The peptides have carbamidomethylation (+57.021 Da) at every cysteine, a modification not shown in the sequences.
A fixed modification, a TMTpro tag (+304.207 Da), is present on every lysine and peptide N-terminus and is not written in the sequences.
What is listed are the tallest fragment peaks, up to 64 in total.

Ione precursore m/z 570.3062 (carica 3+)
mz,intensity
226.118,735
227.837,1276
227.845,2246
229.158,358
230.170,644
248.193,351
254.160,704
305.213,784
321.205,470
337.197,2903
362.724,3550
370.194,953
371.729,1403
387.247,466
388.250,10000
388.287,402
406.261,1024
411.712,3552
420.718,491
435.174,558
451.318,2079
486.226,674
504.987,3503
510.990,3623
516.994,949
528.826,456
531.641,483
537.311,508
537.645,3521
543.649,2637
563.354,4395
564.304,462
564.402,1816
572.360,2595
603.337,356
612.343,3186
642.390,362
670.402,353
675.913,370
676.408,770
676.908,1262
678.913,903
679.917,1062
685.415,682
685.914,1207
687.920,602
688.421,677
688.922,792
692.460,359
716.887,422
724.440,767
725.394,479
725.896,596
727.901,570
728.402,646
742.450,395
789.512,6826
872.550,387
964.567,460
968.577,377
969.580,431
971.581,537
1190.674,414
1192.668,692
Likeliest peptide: T[Phospho]PRT[Phospho]PQLK
Estimated confidence: 0.99
Lower-ranked matches: nothing close
Mods: phosphorylation on T1 and phosphorylation on T4; Formula: C57[13C]14H125N15[15N]4O24P2; Calculated mass: 1707.8971 Da; Matched intensity: 35%; Source protein: La-related protein 1 (LARP1, Q6PKG0); Position in protein: 785-792; Species: Homo sapiens; Observed mass: 1707.897 Da; Stretches of unproven order: P2-R3
Matched peaks: 789.512 y4 | 563.354 y7-H3PO4++ | 411.712 b4-H3PO4++ | 537.645 prec-H3PO4+++ | 612.343 y7++ | 451.318 y1 | 564.402 y2 | 370.194 b3++ | 305.213 intact tag | 486.226 b1 | 435.174 PRT[Phospho] internal | 321.205 b3-H3PO4++ | 564.304 prec-H2O+++ | 872.550 y5-H3PO4 | 692.460 y3 | 603.337 y7-H2O++

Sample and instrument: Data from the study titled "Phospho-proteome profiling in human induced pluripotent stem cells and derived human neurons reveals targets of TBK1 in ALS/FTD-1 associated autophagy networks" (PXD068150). Sampled organism(s): Homo sapiens. Conditions of this sample: method: TMTpro 18-plex, Orbitrap HCD MS2. The digestion used trypsin. The fragmentation method was HCD.